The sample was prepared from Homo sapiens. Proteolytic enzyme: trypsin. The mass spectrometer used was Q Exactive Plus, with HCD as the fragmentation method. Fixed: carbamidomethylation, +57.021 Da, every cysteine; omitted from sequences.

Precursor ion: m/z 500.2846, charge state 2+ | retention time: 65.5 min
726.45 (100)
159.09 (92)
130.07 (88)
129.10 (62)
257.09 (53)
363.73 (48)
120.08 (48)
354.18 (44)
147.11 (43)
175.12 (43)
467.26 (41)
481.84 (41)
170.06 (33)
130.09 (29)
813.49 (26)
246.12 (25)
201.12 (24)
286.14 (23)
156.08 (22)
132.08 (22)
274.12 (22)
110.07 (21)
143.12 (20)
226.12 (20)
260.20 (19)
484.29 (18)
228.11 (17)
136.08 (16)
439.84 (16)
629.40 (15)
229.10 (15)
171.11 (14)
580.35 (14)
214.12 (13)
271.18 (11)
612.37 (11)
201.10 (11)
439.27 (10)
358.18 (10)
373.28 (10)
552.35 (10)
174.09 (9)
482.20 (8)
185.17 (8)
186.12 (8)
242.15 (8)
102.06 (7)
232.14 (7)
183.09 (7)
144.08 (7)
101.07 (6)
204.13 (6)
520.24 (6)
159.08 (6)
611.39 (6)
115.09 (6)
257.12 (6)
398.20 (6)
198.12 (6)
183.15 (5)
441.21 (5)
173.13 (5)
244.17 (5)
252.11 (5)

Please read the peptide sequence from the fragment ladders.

The precursor m/z of 500.2846 at charge 2+ translates to a neutral mass of 998.555 Da.

For the y series, read from the C-terminus and start from water plus a proton (19.018):
y1 147.11: +128.09 = K
y2 260.20: +113.09 = L/I
y3 373.28: +113.08 = L/I
y5 629.40: +256.12 = a mass that would fit Q + Q
y6 726.45: +97.05 = P
y7 813.49: +87.04 = S
End of the y ladder to MH+: 186.07 = W

Reading, N- to C-terminus: WSP<256.12>LLK (unresolved stretches are given as masses). Any L could be I.

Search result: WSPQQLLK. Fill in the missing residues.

- QQ: calculated 256.117, observed 256.12
The peptide's calculated mass is 998.555 Da.

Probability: 99%
What each peak is:
726.45	y6
159.09	imm W
129.10	y1-18
363.73	y6(2+)
354.18	PQQ internal
147.11	y1
467.26	PQQL internal
130.09	y1-17
813.49	y7
246.12	a2
274.12	b2
260.20	y2
629.40	y5
580.35	PQQLL internal
612.37	y5-17
373.28	y3
482.20	b4-17
101.07	imm Q
441.21	SPQQ internal